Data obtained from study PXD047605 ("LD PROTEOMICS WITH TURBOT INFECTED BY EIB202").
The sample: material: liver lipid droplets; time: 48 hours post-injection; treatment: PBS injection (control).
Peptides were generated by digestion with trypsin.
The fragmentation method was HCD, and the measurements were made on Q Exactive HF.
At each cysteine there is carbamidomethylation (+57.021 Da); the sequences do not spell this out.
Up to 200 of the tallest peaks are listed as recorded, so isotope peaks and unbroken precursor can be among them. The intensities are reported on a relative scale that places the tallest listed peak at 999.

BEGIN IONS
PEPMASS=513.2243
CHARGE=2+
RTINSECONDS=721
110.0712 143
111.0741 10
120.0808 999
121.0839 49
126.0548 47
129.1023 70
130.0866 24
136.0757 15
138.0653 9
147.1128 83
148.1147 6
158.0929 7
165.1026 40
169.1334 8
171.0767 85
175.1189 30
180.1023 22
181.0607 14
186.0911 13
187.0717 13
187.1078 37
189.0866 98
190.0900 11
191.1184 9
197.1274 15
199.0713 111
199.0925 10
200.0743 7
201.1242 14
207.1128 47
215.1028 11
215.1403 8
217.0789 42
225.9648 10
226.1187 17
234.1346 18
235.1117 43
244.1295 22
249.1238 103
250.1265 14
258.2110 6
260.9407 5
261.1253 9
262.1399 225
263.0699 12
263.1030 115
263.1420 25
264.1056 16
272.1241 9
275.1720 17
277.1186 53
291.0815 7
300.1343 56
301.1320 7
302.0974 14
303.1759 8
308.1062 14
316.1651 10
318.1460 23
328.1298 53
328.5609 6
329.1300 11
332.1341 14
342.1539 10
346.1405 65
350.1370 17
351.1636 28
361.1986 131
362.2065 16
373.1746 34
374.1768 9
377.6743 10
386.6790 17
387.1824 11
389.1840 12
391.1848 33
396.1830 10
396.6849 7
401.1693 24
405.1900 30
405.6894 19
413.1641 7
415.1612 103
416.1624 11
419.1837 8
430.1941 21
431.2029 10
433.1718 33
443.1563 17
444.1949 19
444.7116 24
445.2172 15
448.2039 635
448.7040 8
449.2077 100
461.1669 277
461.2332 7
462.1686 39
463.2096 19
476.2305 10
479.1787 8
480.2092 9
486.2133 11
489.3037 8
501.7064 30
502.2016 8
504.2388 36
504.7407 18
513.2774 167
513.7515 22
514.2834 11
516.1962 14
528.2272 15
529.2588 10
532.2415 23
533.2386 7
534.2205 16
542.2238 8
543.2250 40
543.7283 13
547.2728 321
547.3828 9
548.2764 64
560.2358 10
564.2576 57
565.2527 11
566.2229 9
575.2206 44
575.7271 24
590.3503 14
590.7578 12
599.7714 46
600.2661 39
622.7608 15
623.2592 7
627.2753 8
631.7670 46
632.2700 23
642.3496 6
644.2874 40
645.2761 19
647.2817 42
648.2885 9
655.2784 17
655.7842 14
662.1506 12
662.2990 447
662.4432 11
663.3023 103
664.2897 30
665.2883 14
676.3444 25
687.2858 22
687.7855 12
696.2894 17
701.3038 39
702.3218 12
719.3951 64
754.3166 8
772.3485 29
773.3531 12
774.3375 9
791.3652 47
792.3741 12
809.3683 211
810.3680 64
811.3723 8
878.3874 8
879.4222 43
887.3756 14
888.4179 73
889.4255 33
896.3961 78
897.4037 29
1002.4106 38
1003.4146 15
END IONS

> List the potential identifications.
ESFDVGEDK
ID confidence: confident

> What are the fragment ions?
m/z 120.0808: F immonium
m/z 121.0839: F immonium isotope
m/z 129.1023: y(1)-H2O
m/z 130.0866: y(1)-NH3
m/z 147.1128: y(1)
m/z 148.1147: y(1) isotope
m/z 187.0717: internal-GE
m/z 187.1078: internal-DV-CO
m/z 189.0866: a(2)
m/z 190.0900: a(2) isotope
m/z 199.0713: b(2)-H2O
m/z 200.0743: b(2)-H2O isotope
m/z 215.1028: internal-DV
m/z 217.0789: b(2)
m/z 244.1295: y(2)-H2O
m/z 262.1399: y(2)
m/z 263.1030: internal-FD
m/z 263.1420: y(2) isotope
m/z 264.1056: internal-FD isotope
m/z 272.1241: internal-DVG
m/z 302.0974: internal-GED
m/z 346.1405: b(3)-H2O
m/z 350.1370: internal-SFD
m/z 373.1746: y(3)-H2O
m/z 374.1768: y(3)-H2O isotope
m/z 391.1848: y(3)
m/z 396.1830: y(7)-H2O++
m/z 396.6849: y(7)-H2O++ isotope
m/z 401.1693: internal-DVGE
m/z 405.1900: y(7)++
m/z 405.6894: y(7)++ isotope
m/z 430.1941: y(4)-H2O
m/z 448.2039: y(4)
m/z 449.2077: y(4) isotope
m/z 461.1669: b(4)-H2O
m/z 462.1686: b(4)-H2O isotope
m/z 479.1787: b(4)
m/z 529.2588: y(5)-H2O
m/z 547.2728: y(5)
m/z 548.2764: y(5) isotope
m/z 560.2358: b(5)-H2O
m/z 644.2874: y(6)-H2O
m/z 645.2761: y(6)-NH3
m/z 662.2990: y(6)
m/z 663.3023: y(6) isotope
m/z 809.3683: y(7)
m/z 810.3680: y(7) isotope
m/z 811.3723: y(7) 2nd isotope
m/z 878.3874: y(8)-H2O
m/z 896.3961: y(8)
m/z 897.4037: y(8) isotope
Probable co-eluting peptide: FELM[Oxidation]DDAHTCQR/3 at m/z 513.55, with y(1) 175.1189, b(2) 277.1186, y(2) 303.1759, y(3) 463.2096, y(4) 564.2576, y(6) 772.3485, y(7) 887.3756, y(8) 1002.4106